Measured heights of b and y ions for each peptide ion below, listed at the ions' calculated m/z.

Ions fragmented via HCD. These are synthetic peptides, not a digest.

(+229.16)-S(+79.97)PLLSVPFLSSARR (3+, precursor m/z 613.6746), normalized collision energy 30
175.119 10 (y(1)), 288.664 2 (y(5)^2), 345.206 2 (y(6)^2), 397.169 48 (b(1)), 467.267 37 (y(8)^2), 489.289 3 (y(4)), 516.801 4 (y(9)^2), 560.317 5 (y(10)^2)
576.321 9 (y(5)), 607.305 10 (b(3)), 616.859 5 (y(11)^2), 689.405 3 (y(6)), 720.389 6 (b(4)), 721.928 100 (y(13)^2), 807.422 3 (b(5)), 832.952 9 (b(13)^2)
906.490 4 (b(6)), 933.526 8 (y(8))

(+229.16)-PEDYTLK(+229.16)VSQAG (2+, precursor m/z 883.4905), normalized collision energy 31
275.135 2 (y(3)), 362.167 2 (y(4)), 456.266 25 (b(2)), 571.292 100 (b(3)), 653.376 52 (b(7)^2), 702.911 51 (b(8)^2), 734.356 8 (b(4)), 746.427 29 (b(9)^2)
810.456 57 (b(10)^2), 818.493 21 (y(6)), 835.404 12 (b(5)), 845.974 37 (b(11)^2), 931.577 9 (y(7)), 948.488 11 (b(6)), 1032.625 10 (y(8)), 1195.688 35 (y(9))
1305.745 2 (b(7)), 1310.715 5 (y(10)), 1404.814 2 (b(8)), 1439.758 2 (y(11))

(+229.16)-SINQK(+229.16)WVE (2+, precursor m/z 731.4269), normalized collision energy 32
317.202 25 (b(1)), 430.286 15 (b(2)), 515.326 49 (b(5)^2), 544.329 10 (b(3)), 608.366 82 (b(6)^2), 657.900 100 (b(7)^2), 672.388 11 (b(4)), 790.466 9 (y(4))
918.525 6 (y(5)), 1032.568 14 (y(6)), 1145.652 6 (y(7))

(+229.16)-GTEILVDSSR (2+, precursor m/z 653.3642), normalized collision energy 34
175.119 32 (y(1)), 262.151 6 (y(2)), 287.192 8 (b(1)), 349.183 100 (y(3)), 388.239 5 (b(2)), 464.210 5 (y(4)), 517.282 20 (b(3)), 563.278 4 (y(5))
630.366 32 (b(4)), 676.362 8 (y(6)), 743.450 35 (b(5)), 789.446 11 (y(7)), 842.518 16 (b(6)), 918.489 4 (y(8)), 957.545 63 (b(7)), 1019.537 3 (y(9))
1044.578 5 (b(8)), 1131.609 8 (b(9))

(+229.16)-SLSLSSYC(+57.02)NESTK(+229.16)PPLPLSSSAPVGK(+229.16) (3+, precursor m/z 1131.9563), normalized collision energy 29
317.202 6 (b(1)), 376.276 10 (y(1)), 430.286 7 (b(2)), 433.297 11 (y(2)), 517.318 10 (b(3)), 629.418 41 (y(4)), 630.402 15 (b(4)), 700.456 6 (y(5))
717.434 13 (b(5)), 739.943 47 (y(13)^2), 787.488 8 (y(6)), 804.466 5 (b(6)), 874.520 9 (y(7)), 918.572 13 (y(14)^2), 958.495 100 (b(13)^2), 961.552 13 (y(8))
967.530 5 (b(7)), 969.095 5 (y(15)^2), 1007.022 7 (b(14)^2), 1012.611 9 (y(16)^2), 1112.090 39 (b(16)^2), 1134.154 3 (y(18)^2), 1171.688 49 (y(10)), 1214.170 3 (y(19)^2)
1217.159 5 (b(18)^2), 1284.772 3 (y(11)), 1295.701 4 (y(20)^2), 1339.217 7 (y(21)^2), 1347.707 5 (b(21)^2), 1370.646 7 (b(10)), 1381.825 14 (y(12)), 1457.678 5 (b(11))
1478.878 61 (y(13)), 1481.286 3 (b(24)^2), 1482.791 4 (y(24)^2), 1558.726 5 (b(12)), 1915.984 13 (b(13))

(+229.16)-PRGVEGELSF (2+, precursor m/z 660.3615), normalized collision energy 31
166.086 28 (y(1)), 253.118 42 (y(2)), 366.202 3 (y(3)), 384.732 16 (b(5)^2), 413.243 5 (b(6)^2), 477.764 100 (b(7)^2), 483.324 3 (b(2)), 534.306 73 (b(8)^2)
577.822 90 (b(9)^2), 639.414 2 (b(4)), 768.457 10 (b(5)), 825.478 8 (b(6)), 954.521 86 (b(7)), 1067.605 34 (b(8)), 1154.637 11 (b(9))

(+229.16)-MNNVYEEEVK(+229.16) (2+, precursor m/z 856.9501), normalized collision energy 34
361.211 49 (b(1)), 376.276 100 (y(1)), 475.254 35 (b(2)), 475.344 55 (y(2)), 589.297 69 (b(3)), 604.387 34 (y(3)), 688.365 63 (b(4)), 733.429 38 (y(4))
851.428 32 (b(5)), 862.472 25 (y(5)), 980.471 27 (b(6)), 1025.535 59 (y(6)), 1109.513 17 (b(7)), 1124.604 14 (y(7)), 1238.556 27 (b(8)), 1352.690 13 (y(9))

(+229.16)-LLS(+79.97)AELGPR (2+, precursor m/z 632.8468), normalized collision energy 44
175.119 45 (y(1)), 272.172 17 (y(2)), 329.193 18 (y(3)), 343.254 100 (b(1)), 442.277 77 (y(4)), 456.338 21 (b(2)), 571.320 8 (y(5)), 642.357 15 (y(6))

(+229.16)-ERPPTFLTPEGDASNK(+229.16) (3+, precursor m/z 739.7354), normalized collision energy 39
359.213 16 (b(1)), 376.276 83 (y(1)), 405.737 15 (b(5)^2), 479.271 57 (b(6)^2), 490.319 36 (y(2)), 515.314 32 (b(2)), 523.769 49 (y(8)^2), 535.813 59 (b(7)^2)
574.293 10 (y(9)^2), 577.351 94 (y(3)), 586.337 76 (b(8)^2), 634.864 9 (b(9)^2), 648.388 82 (y(4)), 699.385 29 (b(10)^2), 727.896 11 (b(11)^2), 763.415 33 (y(5))
785.409 42 (b(12)^2), 803.420 5 (y(13)^2), 810.467 7 (b(5)), 820.436 97 (y(6)), 820.928 10 (b(13)^2), 851.946 6 (y(14)^2), 921.465 8 (b(15)^2), 929.997 5 (y(15)^2)
949.479 35 (y(7)), 957.536 17 (b(6)), 1046.532 100 (y(8)), 1070.620 16 (b(7)), 1147.579 13 (y(9)), 1171.667 33 (b(8))

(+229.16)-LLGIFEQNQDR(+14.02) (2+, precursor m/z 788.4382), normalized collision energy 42
189.135 100 (y(1)), 304.162 6 (y(2)), 343.254 92 (b(1)), 432.220 6 (y(3)), 456.338 32 (b(2)), 513.360 68 (b(3)), 546.263 5 (y(4)), 626.444 49 (b(4))
674.322 14 (y(5)), 773.512 20 (b(5)), 803.364 4 (y(6)), 902.555 16 (b(6)), 950.433 9 (y(7)), 1030.613 4 (b(7)), 1063.517 3 (y(8)), 1120.538 16 (y(9))
1144.656 2 (b(8)), 1233.622 16 (y(10)), 1387.742 2 (b(10))

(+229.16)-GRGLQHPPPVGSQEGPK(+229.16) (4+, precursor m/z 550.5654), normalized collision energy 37
237.168 30 (y(2)^2), 265.679 7 (y(3)^2), 293.510 3 (b(6)^3), 325.861 7 (b(7)^3), 358.212 6 (b(8)^3), 371.232 4 (b(5)^2), 376.276 38 (y(1)), 423.586 6 (b(10)^3)
439.762 100 (b(6)^2), 442.593 6 (b(11)^3), 471.604 7 (b(12)^3), 473.328 54 (y(2)), 488.288 25 (b(7)^2), 514.290 4 (b(13)^3), 530.350 64 (y(3)), 536.814 14 (b(8)^2)
557.304 2 (b(14)^3), 585.341 4 (b(9)^2), 634.875 23 (b(10)^2), 659.393 25 (y(4)), 663.386 23 (b(11)^2), 706.902 9 (b(12)^2), 741.457 7 (b(5)), 770.931 7 (b(13)^2)
787.451 1 (y(5)), 835.452 2 (b(14)^2), 878.516 28 (b(6)), 975.569 2 (b(7))

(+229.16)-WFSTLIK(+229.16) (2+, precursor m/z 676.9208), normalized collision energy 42
376.276 100 (y(1)), 416.250 78 (b(1)), 489.360 48 (y(2)), 563.318 32 (b(2)), 602.444 22 (y(3)), 650.350 26 (b(3)), 703.492 18 (y(4)), 751.398 39 (b(4))
790.524 25 (y(5)), 864.482 30 (b(5)), 937.592 24 (y(6)), 977.566 11 (b(6))

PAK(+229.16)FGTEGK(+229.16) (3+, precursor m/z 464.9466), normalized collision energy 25
169.097 22 (b(2)), 263.681 63 (b(3)^2), 332.197 4 (y(4)^2), 337.215 32 (b(4)^2), 365.726 25 (b(5)^2), 376.276 85 (y(1)), 416.250 24 (b(6)^2), 433.297 100 (y(2))
434.242 10 (y(6)^2), 480.771 43 (b(7)^2), 509.282 12 (b(8)^2), 526.355 29 (b(3)), 562.340 92 (y(3)), 612.871 70 (y(7)^2), 648.390 43 (y(8)^2), 663.387 52 (y(4))
720.409 56 (y(5)), 867.477 13 (y(6))